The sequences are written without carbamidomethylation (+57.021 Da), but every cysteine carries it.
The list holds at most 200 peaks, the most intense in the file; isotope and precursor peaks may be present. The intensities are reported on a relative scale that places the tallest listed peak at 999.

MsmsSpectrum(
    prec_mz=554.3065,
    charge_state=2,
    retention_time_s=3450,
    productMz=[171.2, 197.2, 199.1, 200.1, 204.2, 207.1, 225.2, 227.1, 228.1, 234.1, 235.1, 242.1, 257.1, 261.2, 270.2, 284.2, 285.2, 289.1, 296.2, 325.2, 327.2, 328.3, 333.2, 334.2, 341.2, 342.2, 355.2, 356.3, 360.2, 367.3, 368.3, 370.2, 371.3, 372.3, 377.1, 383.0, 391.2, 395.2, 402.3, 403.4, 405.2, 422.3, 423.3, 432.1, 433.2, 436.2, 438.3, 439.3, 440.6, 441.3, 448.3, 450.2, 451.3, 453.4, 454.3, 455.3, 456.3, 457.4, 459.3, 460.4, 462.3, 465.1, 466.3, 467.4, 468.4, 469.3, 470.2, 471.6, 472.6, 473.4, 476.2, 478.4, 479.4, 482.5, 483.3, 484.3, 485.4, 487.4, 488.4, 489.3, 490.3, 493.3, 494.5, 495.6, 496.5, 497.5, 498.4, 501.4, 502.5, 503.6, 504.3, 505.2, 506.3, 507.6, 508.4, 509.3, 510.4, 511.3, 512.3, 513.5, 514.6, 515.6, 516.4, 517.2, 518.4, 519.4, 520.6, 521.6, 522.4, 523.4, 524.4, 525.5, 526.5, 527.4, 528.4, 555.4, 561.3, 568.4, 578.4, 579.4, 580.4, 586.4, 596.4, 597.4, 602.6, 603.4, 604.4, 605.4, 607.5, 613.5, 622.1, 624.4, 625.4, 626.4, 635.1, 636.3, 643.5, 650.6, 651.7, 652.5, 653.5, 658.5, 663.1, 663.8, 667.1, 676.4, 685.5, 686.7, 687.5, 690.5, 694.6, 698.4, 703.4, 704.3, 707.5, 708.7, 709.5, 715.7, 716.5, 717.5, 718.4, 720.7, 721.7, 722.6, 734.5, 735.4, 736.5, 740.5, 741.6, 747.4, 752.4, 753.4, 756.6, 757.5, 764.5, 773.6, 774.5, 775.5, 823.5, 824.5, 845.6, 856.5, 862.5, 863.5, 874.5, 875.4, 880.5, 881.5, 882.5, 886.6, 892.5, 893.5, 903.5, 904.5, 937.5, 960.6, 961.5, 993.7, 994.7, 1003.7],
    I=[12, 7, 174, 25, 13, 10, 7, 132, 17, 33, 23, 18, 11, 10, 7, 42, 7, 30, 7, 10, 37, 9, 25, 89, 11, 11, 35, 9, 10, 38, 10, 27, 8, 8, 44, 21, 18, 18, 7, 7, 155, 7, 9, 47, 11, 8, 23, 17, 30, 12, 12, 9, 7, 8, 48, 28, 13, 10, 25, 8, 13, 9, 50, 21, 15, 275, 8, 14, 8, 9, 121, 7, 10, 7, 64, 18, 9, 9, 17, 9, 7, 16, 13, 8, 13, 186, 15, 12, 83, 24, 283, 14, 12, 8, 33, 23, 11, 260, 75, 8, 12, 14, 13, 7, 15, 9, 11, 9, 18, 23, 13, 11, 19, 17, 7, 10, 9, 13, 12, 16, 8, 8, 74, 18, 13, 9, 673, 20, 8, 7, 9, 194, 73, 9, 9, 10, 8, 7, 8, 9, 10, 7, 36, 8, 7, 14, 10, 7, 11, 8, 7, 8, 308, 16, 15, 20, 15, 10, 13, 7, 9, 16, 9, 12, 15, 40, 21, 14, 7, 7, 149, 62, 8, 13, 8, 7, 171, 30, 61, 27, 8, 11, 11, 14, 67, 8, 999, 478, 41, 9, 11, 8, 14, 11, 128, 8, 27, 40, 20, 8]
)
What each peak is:
234.1  y2 +SK
333.2  y3 +V
604.4  y6 +GDV
703.4  y7 +V
774.5  y8 +A
937.5  y9 +Y
469.3  y9(2+)
334.2  b3 +GIY
405.2  b4 +A
504.3  b5 +V
775.5  b8 +GDV
874.5  b9 +V
961.5  b10 +S
476.2  a5
505.2  b5 M+1
605.4  y6 M+1
704.3  y7 M+1
875.4  b9 M+1
Shortlist:
1) GIYAVGDVVSK	almost certain, 99%
PTMs: none; Elemental formula: C50H82N12O16; Cleavages seen: 7 of 10; Termini: one end was not made by the enzyme; Order not fixed by the main ion series: G1-I2, G6-V8

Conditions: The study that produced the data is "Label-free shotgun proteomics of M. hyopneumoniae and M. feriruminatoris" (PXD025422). Organisms in this study: Mesomycoplasma hyopneumoniae 232 and Mycoplasma feriruminatoris. Conditions of this sample: strain: 232; material: cells; medium: Hayflick medium without glucose with 0.5% sodium pyruvate; time: 48 h growth. The digesting enzyme was trypsin. MS instrument: LTQ Orbitrap Velos | fragmentation: CID. Fragments were measured at unit resolution, so match them within 0.5 m/z.